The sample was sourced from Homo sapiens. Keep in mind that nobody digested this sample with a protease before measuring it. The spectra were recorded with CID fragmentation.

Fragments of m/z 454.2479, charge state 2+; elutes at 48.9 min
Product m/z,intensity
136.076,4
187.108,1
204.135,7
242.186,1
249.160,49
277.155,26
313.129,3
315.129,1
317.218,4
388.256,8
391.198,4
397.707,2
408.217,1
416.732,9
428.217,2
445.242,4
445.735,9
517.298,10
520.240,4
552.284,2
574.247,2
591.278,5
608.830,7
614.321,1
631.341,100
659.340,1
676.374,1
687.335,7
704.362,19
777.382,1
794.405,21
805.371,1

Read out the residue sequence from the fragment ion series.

Neutral mass 906.481 Da (precursor m/z 454.2479, 2+).

From the C-terminus, the y series, with water plus one proton (19.018) as its origin:
y2 204.135: +185.117 = perhaps G + K (order unknown)
y3 317.218: +113.083 = L/I
y4 388.256: +71.038 = A
y5 517.298: +129.042 = E
y6 631.341: +114.043 = N
y7 794.405: +163.064 = Y
Gap between the last y ion and the whole peptide (MH+): 113.08 = L/I

b fragments, read from the N-terminus, starting with one proton (1.007):
b2 277.155: +276.148 = perhaps L/I + Y (order unknown)
b3 391.198: +114.043 = N
b4 520.240: +129.042 = E
b5 591.278: +71.038 = A
b6 704.362: +113.084 = L/I
Subtracting water and the last b ion from MH+: 185.12 = perhaps G + K (order unknown)

Sequence with mass gaps: LYNEAL<gap 185.117>. Read L as L or I.

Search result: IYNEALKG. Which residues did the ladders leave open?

The gap of 185.117 is KG, calculated 185.116.
Peptide mass: 906.481 Da (calculated).

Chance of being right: 99%
Matched peaks: {"Y immonium": 136.08, "y2-NH3": 187.11, "y2": 204.14, "internal-LK": 242.19, "a2": 249.16, "b2": 277.16, "internal-NEA": 315.13, "y3": 317.22, "y4": 388.26, "b3": 391.20, "y7^2": 397.71, "b7-NH3^2": 408.22, "b7^2": 416.73, "internal-NEAL": 428.22, "precursor-H2O^2": 445.24, "precursor-NH3^2": 445.74, "y5": 517.30, "b4": 520.24, "b5-NH3": 574.25, "b5": 591.28, "y6": 631.34, "b6-NH3": 687.34, "b6": 704.36, "y7-NH3": 777.38, "y7": 794.41}